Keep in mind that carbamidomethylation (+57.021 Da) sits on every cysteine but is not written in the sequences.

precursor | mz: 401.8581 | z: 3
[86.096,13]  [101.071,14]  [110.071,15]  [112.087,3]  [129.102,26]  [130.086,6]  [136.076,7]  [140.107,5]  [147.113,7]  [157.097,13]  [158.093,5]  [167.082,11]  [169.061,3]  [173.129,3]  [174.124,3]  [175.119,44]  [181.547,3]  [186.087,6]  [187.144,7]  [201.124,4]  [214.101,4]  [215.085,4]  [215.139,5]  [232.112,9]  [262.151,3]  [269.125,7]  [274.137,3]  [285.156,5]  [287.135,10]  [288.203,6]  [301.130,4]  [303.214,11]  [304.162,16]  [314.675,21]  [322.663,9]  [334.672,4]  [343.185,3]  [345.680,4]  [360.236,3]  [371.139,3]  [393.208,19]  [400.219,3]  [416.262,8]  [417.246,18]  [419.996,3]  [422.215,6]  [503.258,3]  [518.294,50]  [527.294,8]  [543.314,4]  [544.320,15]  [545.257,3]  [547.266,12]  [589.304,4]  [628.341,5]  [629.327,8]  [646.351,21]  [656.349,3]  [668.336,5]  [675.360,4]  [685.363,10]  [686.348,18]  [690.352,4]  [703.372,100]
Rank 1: QQEQADSLER - strong, 90%
PTMs: none
Elemental formula: C47H78N16O21
Precursor error: -0.2 ppm
Matched intensity: 19%
Backbone bonds with an ion: 3 of 9
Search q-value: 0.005
Protein match: Nuclear mitotic apparatus protein 1 (NUMA1, Q14980)
Protein positions: 1139-1148
Organism: Homo sapiens
Order not fixed by the main ion series: Q1-S7
Annotated peaks:
86.096: immonium L/I
101.071: a1
112.087: immonium R-NH3
158.093: y1-NH3
175.119: y1
287.135: y2-NH3
304.162: y2
400.219: y3-NH3
417.246: y3
Further peaks fit a co-eluting peptide: VGQTIER/2 at m/z 401.72, with b2 157.097, b3 285.156, y4 518.294, y5 646.351, y6 703.372

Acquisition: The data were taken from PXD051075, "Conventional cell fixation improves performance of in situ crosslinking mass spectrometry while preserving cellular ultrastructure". The study's record names Escherichia coli and Homo sapiens. The sample: strain: A549; material: cells; treatment: 4% formaldehyde fixation; dose: 1 mM labeling reagent; time: 30 min labeling; medium: Ham's F-12K with 10% FBS. Digest: trypsin. These are HCD spectra acquired on Orbitrap Eclipse.